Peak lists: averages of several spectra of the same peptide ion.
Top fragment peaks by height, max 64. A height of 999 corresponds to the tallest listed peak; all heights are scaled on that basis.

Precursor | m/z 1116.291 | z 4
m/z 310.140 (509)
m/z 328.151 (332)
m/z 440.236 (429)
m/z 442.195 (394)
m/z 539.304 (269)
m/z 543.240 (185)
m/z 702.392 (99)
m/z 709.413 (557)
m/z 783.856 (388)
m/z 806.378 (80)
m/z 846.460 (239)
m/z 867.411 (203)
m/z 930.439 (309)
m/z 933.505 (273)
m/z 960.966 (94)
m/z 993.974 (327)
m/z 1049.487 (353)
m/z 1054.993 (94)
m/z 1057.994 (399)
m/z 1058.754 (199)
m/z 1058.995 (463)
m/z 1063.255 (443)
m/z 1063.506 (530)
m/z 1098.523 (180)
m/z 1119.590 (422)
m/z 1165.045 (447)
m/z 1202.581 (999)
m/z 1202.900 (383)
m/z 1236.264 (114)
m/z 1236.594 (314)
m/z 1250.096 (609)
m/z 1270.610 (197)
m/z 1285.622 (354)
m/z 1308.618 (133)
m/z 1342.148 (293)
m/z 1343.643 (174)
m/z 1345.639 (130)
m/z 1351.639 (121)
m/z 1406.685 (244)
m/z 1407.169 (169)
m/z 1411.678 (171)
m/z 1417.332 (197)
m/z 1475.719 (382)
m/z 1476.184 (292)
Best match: VIPTEN[Deamidated]TTGSAVDVQHELAGLVDQGATFC[Carbamidomethyl]AMEVSSHGLVQHR - 90%
Chemical formula: C189H301N55O66S2
Monoisotopic mass: 4461.1329 Da
Share of listed intensity explained: 69%
Backbone bonds with an ion: 16 of 41
Protein match: UDP-N-acetylmuramoyl-L-alanyl-D-glutamate--2,6-diaminopimelate ligase (murE, P22188)
Location: 152-193
Residues the ladder does not order: V1-I2, P3-T7, G9-H16, G20-L21, V22-D23, G25-E32, V33-S34, G37-L38, Q40-R42
Peak identities:
m/z 1202.581: y34+++
m/z 1250.096: y23++
m/z 709.413: y6
m/z 1063.506: y40++++ isotope
m/z 310.140: int. PTE-H2O
m/z 1165.045: y21++
m/z 1063.255: y40++++
m/z 440.236: y3
m/z 1119.590: y10
m/z 1057.994: y19++
m/z 1202.900: y34+++ isotope
m/z 1285.622: y24++
m/z 1049.487: y19-NH3++
m/z 328.151: int. PTE
m/z 993.974: y18++
m/z 1236.594: y35+++ isotope
m/z 1342.148: y25++
m/z 933.505: y8
m/z 539.304: y4
m/z 1406.685: y26++
m/z 846.460: y7
m/z 1417.332: y40+++
m/z 1407.169: y26++ isotope
m/z 1308.618: b38+++
m/z 1236.264: y35+++

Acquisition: Organism of origin: Escherichia coli. These are HCD spectra.